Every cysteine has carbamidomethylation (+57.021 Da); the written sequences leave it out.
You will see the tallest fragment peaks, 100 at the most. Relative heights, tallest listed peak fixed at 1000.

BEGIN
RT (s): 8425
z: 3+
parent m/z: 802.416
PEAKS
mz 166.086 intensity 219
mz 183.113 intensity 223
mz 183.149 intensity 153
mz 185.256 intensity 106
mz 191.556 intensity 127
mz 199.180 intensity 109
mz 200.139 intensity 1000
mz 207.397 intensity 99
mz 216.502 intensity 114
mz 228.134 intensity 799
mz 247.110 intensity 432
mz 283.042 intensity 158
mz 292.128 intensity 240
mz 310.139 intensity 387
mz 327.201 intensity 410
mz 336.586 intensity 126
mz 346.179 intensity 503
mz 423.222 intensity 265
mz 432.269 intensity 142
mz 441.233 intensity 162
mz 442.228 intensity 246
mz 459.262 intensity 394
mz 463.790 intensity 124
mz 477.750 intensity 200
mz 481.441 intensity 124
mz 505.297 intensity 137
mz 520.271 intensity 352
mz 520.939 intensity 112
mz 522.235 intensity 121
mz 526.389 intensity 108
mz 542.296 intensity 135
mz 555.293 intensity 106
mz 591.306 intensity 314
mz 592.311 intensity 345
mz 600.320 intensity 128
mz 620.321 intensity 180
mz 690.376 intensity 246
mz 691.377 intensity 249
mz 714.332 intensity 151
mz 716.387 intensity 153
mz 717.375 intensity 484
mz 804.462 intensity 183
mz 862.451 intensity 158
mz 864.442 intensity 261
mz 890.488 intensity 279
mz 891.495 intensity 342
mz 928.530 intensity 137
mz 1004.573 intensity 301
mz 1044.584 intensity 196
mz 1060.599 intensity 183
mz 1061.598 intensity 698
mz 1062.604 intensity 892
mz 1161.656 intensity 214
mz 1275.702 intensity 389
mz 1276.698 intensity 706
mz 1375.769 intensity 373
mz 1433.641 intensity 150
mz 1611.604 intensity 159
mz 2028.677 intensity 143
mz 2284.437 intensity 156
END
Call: VM[Oxidation]VIPSLSEAEAANLFPN[Deamidated]GVTTK
Confidence: probable
Could also be: -
PTMs: oxidation on M2 and deamidation on N18; Theoretical neutral mass: 2404.2196 Da; Matched intensity: 16%; Taxon: Sparus aurata; Measured neutral mass: 2404.226 Da; Order not fixed by the main ion series: V1-M2, P5-L15, G19-K23
Matched peaks:
m/z 183.113: b2-CH4SO
m/z 247.110: b2
m/z 346.179: b3
m/z 459.262: b4
m/z 505.297: y5
m/z 620.321: y6
m/z 717.375: y7
m/z 864.442: y8

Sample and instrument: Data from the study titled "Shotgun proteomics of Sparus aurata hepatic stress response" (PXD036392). Species of origin: Sparus aurata. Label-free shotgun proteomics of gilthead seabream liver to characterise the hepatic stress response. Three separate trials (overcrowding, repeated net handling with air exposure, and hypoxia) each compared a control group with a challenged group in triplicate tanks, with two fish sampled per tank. Sample details: material: liver; trial: hypoxia; time: 48 h. Proteins were digested with trypsin. Note that the instrument was Q Exactive.